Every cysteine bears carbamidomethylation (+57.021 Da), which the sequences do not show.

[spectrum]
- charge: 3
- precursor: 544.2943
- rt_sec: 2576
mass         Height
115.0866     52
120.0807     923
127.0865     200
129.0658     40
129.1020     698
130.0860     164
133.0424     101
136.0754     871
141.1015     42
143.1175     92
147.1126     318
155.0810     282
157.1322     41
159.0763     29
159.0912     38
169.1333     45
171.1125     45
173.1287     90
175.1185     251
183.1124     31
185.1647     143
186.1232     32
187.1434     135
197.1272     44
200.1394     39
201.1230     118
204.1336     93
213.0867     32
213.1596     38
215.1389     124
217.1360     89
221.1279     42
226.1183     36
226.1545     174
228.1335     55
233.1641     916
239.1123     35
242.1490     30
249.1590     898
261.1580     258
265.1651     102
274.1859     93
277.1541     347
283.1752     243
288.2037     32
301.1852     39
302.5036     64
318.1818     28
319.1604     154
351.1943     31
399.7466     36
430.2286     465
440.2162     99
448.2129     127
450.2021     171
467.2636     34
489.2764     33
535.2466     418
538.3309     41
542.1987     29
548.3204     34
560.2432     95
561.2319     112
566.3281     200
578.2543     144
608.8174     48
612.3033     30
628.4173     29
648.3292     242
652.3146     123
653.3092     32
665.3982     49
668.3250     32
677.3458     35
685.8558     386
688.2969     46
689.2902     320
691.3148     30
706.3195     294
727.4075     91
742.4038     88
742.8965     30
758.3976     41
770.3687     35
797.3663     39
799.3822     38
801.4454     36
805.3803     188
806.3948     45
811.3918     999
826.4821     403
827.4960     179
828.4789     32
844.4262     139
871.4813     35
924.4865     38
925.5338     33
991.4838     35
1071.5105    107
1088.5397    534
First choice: FIGPKPSVVQQMGDK, 98%
PTMs: none
Chemical formula: C73H119N19O21S
Mass error: +3.8 ppm
Observed mass: 1629.861 Da
Order not shown by the fragments: G13-D14
Peak assignments: 120.0807 is imm F | 129.1020 is y(1)-H2O | 130.0860 is y(1)-NH3 | 147.1126 is y(1) | 233.1641 is a(2) | 261.1580 is b(2) | 283.1752 is internal GPK | 318.1818 is b(3) | 319.1604 is y(3) | 450.2021 is y(4) | 560.2432 is y(5)-H2O | 561.2319 is y(5)-NH3 | 578.2543 is y(5) | 608.8174 is y(11)(2+) | 677.3458 is y(13)-NH3(2+) | 685.8558 is y(13)(2+) | 688.2969 is y(6)-H2O | 689.2902 is y(6)-NH3 | 706.3195 is y(6) | 727.4075 is b(7) | 742.4038 is y(14)(2+) | 742.8965 is b(14)(2+) | 805.3803 is y(7) | 826.4821 is b(8) | 925.5338 is b(9) | 991.4838 is y(9) | 1071.5105 is y(10)-NH3 | 1088.5397 is y(10)
Apparently also in the isolation window: YIYLSGTDR/2 at m/z 544.27, with 175.1185 is y(1) | 277.1541 is b(2) | 440.2162 is b(3) | 448.2129 is y(4) | 535.2466 is y(5) | 648.3292 is y(6) | 811.3918 is y(7)

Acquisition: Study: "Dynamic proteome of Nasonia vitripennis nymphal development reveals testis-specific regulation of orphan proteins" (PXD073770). Sample organism: Nasonia vitripennis. The protease used was trypsin. Measured on Q Exactive HF.